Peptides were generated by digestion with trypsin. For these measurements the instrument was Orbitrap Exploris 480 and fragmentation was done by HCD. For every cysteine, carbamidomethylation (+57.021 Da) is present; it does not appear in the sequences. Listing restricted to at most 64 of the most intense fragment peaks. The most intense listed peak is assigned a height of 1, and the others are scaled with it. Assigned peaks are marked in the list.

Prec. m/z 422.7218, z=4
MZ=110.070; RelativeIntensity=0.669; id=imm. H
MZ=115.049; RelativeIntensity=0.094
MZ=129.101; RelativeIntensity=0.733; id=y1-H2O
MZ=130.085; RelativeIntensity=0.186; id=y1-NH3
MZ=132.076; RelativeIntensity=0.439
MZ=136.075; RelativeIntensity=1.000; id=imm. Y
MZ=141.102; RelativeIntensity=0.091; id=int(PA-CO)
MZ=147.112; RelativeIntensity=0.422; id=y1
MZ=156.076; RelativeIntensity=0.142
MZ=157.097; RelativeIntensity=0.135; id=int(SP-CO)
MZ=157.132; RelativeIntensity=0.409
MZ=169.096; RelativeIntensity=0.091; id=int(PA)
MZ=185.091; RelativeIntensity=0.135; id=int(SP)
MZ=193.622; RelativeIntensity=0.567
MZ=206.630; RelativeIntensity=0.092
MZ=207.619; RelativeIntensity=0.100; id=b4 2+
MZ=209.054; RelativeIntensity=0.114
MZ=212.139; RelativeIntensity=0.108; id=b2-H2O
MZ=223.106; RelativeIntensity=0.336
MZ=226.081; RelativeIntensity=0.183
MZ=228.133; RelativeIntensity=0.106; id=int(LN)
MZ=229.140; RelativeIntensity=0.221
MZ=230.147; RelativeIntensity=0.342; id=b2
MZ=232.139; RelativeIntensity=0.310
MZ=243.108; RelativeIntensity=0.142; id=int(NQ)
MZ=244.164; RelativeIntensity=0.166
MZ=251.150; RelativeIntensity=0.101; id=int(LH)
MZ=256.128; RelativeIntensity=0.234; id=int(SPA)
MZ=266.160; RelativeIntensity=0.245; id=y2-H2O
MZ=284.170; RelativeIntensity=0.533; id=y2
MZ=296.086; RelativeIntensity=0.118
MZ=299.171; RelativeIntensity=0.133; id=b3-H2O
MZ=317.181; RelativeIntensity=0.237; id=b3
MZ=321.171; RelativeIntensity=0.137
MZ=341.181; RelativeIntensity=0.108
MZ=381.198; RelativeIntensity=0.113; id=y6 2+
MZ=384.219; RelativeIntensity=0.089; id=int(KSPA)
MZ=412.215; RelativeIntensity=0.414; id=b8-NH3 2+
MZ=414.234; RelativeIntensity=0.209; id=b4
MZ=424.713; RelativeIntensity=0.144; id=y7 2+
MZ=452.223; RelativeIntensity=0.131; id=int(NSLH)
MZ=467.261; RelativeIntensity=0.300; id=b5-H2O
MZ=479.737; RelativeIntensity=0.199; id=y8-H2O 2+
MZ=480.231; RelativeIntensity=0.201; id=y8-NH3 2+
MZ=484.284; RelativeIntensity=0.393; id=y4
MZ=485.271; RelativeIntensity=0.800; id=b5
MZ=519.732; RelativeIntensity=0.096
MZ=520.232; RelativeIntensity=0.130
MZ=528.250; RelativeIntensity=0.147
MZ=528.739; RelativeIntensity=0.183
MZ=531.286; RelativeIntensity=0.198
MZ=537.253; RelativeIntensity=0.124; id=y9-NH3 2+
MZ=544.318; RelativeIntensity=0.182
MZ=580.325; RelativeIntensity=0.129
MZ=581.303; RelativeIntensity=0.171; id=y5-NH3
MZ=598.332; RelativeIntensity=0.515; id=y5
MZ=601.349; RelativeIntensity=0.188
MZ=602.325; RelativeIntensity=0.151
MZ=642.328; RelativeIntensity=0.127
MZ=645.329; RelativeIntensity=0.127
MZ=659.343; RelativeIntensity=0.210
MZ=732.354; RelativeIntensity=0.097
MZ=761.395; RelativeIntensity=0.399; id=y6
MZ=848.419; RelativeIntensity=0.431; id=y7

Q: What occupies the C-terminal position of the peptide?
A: K (lysine).

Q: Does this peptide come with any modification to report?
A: No, there is none to report.

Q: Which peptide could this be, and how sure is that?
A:
  TKSPALNQSYNSLHK (99%)

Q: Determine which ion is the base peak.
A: The ion imm. Y gives the peak at m/z 136.075; it corresponds to the immonium ion of tyrosine.

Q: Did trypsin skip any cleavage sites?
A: 1, located after K2.